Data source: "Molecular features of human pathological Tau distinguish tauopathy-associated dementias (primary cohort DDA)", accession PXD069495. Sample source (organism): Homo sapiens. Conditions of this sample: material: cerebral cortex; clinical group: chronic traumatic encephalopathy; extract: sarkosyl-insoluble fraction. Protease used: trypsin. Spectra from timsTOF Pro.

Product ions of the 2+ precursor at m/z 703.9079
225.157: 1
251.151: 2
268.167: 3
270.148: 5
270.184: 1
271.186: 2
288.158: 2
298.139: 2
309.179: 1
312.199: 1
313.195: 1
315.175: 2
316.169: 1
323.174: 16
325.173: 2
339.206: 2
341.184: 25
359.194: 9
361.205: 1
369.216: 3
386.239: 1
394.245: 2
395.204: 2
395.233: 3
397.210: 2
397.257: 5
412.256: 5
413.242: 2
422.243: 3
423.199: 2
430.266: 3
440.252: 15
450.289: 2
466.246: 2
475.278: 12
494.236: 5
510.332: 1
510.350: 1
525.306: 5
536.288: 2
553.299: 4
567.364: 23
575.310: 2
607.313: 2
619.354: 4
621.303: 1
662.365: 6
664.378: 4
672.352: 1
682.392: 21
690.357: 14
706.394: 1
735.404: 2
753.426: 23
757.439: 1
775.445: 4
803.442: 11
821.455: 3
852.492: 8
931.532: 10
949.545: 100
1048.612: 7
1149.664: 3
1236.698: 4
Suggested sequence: AVSTVPVADGLHLK - high
Elemental formula: C63H107N17O19
Calculated mass: 1405.7929 Da
Precursor mass error: +5.9 ppm
Cleavages seen: 9 of 13
From protein: N(G),N(G)-dimethylarginine dimethylaminohydrolase 1 (DDAH1, O94760)
Protein positions: 162-175
Organism: Homo sapiens
Stretches of unproven order: A1-V2, G10-L11, H12-K14
Assignments: y3+ (397.257) | y5+ (567.364) | y6+ (682.392) | y7+ (753.426) | y8+ (852.492) | y9+ (949.545) | y9++ (475.278) | y10+ (1048.612) | y11+ (1149.664) | y12+ (1236.698) | b4+ (359.194) | y6-H2O+ (664.378) | y9-H2O+ (931.532) | b4-H2O+ (341.184) | b5-H2O+ (440.252) | int(LH) (251.151) | int(PVA) (268.167) | int(VST) (288.158) | int(DGLH) (423.199) | int(PVADGL) (553.299)